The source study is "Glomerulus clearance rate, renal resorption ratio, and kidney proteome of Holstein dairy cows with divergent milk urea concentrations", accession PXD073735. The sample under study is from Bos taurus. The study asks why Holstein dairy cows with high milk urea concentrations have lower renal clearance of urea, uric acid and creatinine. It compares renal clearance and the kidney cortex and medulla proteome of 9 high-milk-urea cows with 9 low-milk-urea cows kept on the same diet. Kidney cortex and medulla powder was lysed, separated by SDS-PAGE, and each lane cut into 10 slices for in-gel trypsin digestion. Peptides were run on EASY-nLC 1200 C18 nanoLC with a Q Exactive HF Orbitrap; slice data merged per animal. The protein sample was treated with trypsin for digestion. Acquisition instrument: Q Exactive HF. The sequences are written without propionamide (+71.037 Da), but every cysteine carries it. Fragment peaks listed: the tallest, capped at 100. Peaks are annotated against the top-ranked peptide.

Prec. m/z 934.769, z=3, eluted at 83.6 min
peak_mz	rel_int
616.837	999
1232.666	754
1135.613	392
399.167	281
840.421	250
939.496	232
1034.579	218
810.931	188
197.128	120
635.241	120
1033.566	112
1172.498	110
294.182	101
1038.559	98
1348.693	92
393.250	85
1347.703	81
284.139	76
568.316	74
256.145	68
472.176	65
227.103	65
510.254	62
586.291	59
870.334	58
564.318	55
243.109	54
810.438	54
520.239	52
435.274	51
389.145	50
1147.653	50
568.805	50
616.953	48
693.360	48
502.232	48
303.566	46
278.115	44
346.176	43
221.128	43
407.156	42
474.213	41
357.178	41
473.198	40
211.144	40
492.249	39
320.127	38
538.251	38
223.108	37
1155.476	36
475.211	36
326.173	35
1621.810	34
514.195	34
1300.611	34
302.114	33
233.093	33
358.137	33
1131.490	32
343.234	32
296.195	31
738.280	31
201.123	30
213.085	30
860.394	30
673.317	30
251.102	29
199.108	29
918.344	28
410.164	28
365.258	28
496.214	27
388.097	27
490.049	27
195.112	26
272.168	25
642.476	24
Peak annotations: 435.274: y3 | 564.318: y4 | 693.360: y5 | 840.421: y6 | 939.496: y7 | 1038.559: y8 | 1135.613: y9 | 568.316: y9++ | 1232.666: y10 | 616.837: y10++ | 1347.703: y11 | 251.102: b2 | 538.251: b5 | 1172.498: b10 | 233.093: b2-H2O | 320.127: b3-H2O | 407.156: b4-H2O | 520.239: b5-H2O | 1155.476: b10-NH3 | 223.108: a2 | 510.254: a5 | 195.112: PP internal | 197.128: PV internal | 201.123: SI internal | 213.085: DP internal | 243.109: NQ internal | 256.145: PW-CO internal | 278.115: YN internal | 284.139: PW internal | 294.182: PPV internal | 296.195: PVV internal | 302.114: WD internal | 358.137: QND internal | 393.250: PPVV internal | 399.167: DPW internal | 472.176: NQND internal | 514.195: DPWD internal
Rank 1: YSSSIYNQNDPWDPPVVFEEFLR
Confidence: 0.99
Modified residues: none
Formula: C130H180N30O40
Bond coverage: 12 of 22
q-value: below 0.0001
Source protein: Amine oxidase (AOC1, Q3MHQ1)
Location: 636-658
Measured neutral mass: 2801.285 Da
Order not shown by the fragments: Y1-S2, S3-I5, Y6-D10, P11-W12, F21-R23